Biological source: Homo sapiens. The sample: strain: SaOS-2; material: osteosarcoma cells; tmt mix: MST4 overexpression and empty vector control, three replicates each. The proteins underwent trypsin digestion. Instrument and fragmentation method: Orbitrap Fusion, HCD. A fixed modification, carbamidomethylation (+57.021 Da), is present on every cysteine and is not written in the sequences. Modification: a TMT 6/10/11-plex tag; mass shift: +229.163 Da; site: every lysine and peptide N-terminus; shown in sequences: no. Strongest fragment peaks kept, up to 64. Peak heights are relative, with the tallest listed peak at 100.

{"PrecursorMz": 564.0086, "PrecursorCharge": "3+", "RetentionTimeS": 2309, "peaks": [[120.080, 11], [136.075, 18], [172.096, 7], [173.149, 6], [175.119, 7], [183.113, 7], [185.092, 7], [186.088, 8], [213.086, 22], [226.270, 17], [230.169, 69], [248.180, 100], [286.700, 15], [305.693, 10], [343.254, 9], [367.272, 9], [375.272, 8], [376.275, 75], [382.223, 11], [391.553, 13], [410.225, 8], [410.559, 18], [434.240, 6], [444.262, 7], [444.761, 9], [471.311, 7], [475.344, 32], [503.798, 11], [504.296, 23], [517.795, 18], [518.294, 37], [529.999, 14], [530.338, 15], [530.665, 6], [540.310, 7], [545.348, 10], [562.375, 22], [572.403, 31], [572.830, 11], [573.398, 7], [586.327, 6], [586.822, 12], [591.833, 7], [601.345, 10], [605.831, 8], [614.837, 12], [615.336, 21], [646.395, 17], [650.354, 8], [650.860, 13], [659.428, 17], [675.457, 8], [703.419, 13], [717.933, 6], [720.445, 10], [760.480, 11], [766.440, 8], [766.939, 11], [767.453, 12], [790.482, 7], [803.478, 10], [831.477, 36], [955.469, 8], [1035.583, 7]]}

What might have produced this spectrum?
LTTTGQVTSPVK (prob. 0.99)

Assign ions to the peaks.
whole tag = 230.169 | y3++ = 286.700 | b1 = 343.254 | y1 = 376.275 | y2 = 475.344 | b3 = 545.348 | b4 = 646.395 | y4 = 659.428 | b5 = 703.419 | y5 = 760.480 | a6 = 803.478 | b6 = 831.477

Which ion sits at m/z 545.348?
At m/z 545.348: b3, corresponding to the first 3 residues (LTT), charge 1+.